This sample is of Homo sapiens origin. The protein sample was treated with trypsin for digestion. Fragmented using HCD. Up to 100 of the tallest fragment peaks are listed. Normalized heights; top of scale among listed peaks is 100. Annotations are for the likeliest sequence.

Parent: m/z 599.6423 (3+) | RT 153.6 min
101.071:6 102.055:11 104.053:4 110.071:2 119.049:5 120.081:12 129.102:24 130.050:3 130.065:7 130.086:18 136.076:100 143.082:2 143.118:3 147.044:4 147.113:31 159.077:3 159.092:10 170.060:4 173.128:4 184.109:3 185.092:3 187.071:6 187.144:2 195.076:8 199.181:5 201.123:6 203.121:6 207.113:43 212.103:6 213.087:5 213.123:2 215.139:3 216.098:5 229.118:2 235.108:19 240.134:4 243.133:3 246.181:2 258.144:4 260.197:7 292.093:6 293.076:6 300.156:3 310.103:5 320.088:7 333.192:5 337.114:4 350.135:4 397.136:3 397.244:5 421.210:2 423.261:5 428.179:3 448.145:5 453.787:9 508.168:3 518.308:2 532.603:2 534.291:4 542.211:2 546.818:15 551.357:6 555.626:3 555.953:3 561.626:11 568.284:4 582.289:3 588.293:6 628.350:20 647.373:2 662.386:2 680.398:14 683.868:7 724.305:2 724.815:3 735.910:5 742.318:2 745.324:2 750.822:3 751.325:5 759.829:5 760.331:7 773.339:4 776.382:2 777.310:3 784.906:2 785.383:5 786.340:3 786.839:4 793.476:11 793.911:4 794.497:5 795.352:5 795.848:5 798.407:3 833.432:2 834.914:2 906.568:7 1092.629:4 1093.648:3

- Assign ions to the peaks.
  147.113 y1, 260.197 y2, 423.261 y3, 551.357 y4, 680.398 y5, 793.476 y6, 397.244 y6++, 906.568 y7, 453.787 y7++, 518.308 y8++, 1092.629 y9, 546.818 y9++, 628.350 y10++, 561.626 y14+++, 212.103 b2, 129.102 y1-H2O, 130.086 y1-NH3, 662.386 y5-H2O, 683.868 y11-NH3++, 195.076 b2-NH3, 310.103 b3-NH3, 397.136 b4-NH3, 184.109 a2, 159.077 int(GE-CO), 185.092 int(PD-CO), 187.071 int(GE), 213.087 int(PD), 215.139 int(EL-CO), 216.098 int(SQ), 240.134 int(EK-H2O), 243.133 int(EL), 258.144 int(EK), 300.156 int(GEL), 350.135 int(YGE), 421.210 int(EKY), 428.179 int(PDSQ), 534.291 int(IEKY), 101.071 imm Q, 102.055 imm E, 136.076 imm Y

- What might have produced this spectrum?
    NPDSQYGELIEKYIK [99%]